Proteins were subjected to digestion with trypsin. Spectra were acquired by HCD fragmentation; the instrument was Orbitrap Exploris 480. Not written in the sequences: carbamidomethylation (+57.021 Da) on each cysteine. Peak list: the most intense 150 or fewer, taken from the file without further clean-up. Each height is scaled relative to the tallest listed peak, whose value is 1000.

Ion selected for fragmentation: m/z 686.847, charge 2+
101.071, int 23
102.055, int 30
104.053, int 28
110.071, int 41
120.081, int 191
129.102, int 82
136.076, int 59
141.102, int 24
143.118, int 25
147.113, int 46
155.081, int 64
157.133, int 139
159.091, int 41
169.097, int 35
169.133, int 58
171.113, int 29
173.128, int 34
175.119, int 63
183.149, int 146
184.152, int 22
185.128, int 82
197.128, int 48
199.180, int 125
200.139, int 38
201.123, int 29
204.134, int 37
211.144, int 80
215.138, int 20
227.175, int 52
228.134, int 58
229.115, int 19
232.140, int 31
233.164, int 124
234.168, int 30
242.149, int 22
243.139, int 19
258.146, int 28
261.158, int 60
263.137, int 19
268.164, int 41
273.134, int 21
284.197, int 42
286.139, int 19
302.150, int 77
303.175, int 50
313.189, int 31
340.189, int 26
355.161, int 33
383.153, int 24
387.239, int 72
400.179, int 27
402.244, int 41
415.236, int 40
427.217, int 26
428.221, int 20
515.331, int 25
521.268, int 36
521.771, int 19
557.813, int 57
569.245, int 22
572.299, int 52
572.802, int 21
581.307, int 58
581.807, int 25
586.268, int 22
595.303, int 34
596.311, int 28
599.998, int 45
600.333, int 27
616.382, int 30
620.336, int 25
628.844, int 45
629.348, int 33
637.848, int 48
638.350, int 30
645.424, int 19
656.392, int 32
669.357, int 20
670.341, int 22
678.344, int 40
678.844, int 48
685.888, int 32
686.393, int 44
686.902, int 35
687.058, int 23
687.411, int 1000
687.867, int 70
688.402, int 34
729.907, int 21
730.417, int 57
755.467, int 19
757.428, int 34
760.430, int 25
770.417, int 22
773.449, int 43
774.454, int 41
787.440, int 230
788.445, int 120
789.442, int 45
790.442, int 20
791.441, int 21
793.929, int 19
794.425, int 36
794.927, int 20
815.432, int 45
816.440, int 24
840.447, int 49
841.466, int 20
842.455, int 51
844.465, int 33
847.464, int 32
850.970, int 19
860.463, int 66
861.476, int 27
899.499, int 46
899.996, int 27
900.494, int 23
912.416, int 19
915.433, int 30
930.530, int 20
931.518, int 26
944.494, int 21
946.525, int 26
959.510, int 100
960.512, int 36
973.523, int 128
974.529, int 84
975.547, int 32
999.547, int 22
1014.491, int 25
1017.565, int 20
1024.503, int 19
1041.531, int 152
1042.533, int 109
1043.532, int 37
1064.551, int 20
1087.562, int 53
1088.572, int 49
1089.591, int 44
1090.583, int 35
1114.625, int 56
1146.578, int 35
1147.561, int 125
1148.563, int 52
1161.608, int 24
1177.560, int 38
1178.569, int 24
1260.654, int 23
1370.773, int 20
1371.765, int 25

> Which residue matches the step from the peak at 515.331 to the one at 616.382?
The gap is 101.051, which matches threonine (T), residue mass 101.048.

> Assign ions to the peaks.
175.12  y1+
232.14  y2+
303.18  y3+
402.24  y4+
515.33  y5+
616.38  y6+
730.42  y7+
787.44  y8+
973.52  y9+
1087.56  y10+
286.14  b3+
400.18  b4+
586.27  b5+
770.42  y8-NH3+
620.34  y12-H2O++
383.15  b4-NH3+
569.25  b5-NH3+
258.15  a3+
678.34  parent-NH3++
159.09  immonium W
678.84  parent-NH3++ iso1
788.45  y8+ iso1
789.44  y8+ iso2
790.44  y8+ iso3
974.53  y9+ iso1
1088.57  y10+ iso1

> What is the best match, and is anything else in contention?
N(+0.98)GLNWGNTIVAGR - good

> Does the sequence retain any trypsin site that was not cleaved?
No missed cleavages.

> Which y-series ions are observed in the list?
y1, y2, y3, y4, y5, y6, y7, y8, y9 and y10.

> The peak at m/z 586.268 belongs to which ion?
m/z 586.268 is b5+: the first 5 residues (NGLNW), charge 1+.